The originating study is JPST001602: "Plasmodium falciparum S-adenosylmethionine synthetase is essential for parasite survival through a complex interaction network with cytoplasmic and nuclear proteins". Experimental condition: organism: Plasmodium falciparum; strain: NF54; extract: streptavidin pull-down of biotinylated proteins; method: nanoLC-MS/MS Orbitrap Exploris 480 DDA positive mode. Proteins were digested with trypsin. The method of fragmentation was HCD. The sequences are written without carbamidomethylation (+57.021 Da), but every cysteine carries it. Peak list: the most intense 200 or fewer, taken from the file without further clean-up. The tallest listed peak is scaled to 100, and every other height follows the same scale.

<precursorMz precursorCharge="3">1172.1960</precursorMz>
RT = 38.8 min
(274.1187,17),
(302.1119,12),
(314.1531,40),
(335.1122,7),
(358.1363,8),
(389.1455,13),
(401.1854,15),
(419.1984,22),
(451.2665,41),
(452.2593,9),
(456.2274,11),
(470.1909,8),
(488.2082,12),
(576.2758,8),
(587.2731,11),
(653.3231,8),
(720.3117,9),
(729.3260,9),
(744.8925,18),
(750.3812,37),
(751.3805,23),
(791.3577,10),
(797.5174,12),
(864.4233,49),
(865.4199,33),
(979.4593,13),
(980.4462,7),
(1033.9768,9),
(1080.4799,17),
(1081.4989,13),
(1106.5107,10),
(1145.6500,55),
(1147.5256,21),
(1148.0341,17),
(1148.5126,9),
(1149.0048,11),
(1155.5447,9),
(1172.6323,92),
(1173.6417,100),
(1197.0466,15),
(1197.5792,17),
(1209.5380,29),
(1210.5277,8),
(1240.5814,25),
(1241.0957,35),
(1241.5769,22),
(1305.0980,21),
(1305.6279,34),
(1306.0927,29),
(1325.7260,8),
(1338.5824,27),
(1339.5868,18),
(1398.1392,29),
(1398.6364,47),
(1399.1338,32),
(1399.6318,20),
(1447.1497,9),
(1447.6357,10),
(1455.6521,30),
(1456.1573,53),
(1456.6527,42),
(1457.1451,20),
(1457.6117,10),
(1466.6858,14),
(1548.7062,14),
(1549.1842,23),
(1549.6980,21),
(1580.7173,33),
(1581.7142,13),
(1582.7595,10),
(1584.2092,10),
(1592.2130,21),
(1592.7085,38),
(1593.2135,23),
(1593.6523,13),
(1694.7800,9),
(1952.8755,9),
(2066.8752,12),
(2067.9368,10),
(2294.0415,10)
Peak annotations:
274.1187  int. SW
302.1119  int. WD
314.1531  b3-H2O
389.1455  int. SWD
401.1854  b4-H2O
419.1984  b4
451.2665  y3
587.2731  b5-H2O
653.3231  y5
720.3117  b6
750.3812  y6
751.3805  y6 iso1
864.4233  y7
865.4199  y7 iso1
979.4593  y8
1033.9768  y17²⁺
1080.4799  y9
1081.4989  y18-H2O²⁺
1147.5256  y19²⁺
1148.0341  y19²⁺ iso1
1197.0466  y20²⁺
1209.5380  y10
1240.5814  y21²⁺
1305.0980  y22²⁺
1338.5824  y11
1339.5868  y11 iso1
1398.1392  y23²⁺
1398.6364  y23²⁺ iso1
1399.1338  y23²⁺ iso2
1399.6318  y23²⁺ iso3
1447.1497  y24-NH3²⁺
1455.6521  y24²⁺
1456.1573  y24²⁺ iso1
1456.6527  y24²⁺ iso2
1457.1451  y24²⁺ iso3
1466.6858  y12
1548.7062  y25²⁺
1580.7173  y13
1581.7142  y13 iso1
1592.2130  y26²⁺
1592.7085  y26²⁺ iso1
1593.2135  y26²⁺ iso2
2294.0415  y19
Match: MTVSWDWESVNIDEEINKEETDNPSDYLR
Confidence: 99%
Mods: none
Calculated mass: 3513.5518 Da
Precursor mass error: +4.1 ppm
Cleavages seen: 19 of 28
Precursor neutral mass: 3513.566 Da
Order not fixed by the main ion series: M1-V3, N11-I12, D13-I16, S25-D26, Y27-R29